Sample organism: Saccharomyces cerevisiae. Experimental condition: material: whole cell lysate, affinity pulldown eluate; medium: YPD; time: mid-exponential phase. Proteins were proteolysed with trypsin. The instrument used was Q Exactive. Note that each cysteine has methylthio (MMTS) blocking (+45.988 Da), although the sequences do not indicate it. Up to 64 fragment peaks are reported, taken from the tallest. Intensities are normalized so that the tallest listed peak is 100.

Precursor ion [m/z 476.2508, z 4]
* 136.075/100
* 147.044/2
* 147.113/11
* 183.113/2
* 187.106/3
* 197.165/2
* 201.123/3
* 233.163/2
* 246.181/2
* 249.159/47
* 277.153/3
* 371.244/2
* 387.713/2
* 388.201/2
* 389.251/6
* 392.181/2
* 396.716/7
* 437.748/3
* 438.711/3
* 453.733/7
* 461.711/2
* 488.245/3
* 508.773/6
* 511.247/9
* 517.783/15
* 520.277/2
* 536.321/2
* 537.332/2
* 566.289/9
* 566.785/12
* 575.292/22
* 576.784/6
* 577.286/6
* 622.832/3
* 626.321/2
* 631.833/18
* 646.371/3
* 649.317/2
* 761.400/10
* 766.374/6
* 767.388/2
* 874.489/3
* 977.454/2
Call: KFLFDDVYLDKEIEK (confidence 99%)
Mods: none
Elemental formula: C90H136N18O27
Calculated monoisotopic mass: 1900.9822 Da
Precursor error: -4.3 ppm
Matched intensity: 57%
Backbone bonds with an ion: 8 of 14
Protein match: Nucleoporin NUP145 (NUP145, P49687)
Residues: 788-802
Species: Saccharomyces cerevisiae
Order not fixed by the main ion series: K1-L3, V7-Y8, K11-E14
Fragment matches:
| m/z | ion |
|---|---|
| 147.11 | y1 |
| 646.37 | y5 |
| 761.40 | y6 |
| 874.49 | y7 |
| 437.75 | y7²⁺ |
| 626.32 | y10²⁺ |
| 389.25 | b3 |
| 536.32 | b4 |
| 766.37 | b6 |
| 371.24 | b3-H2O |
| 249.16 | int YL-CO |
| 277.15 | int YL |
| 392.18 | int YLD |
| 520.28 | int YLDK |
| 136.08 | Y immonium |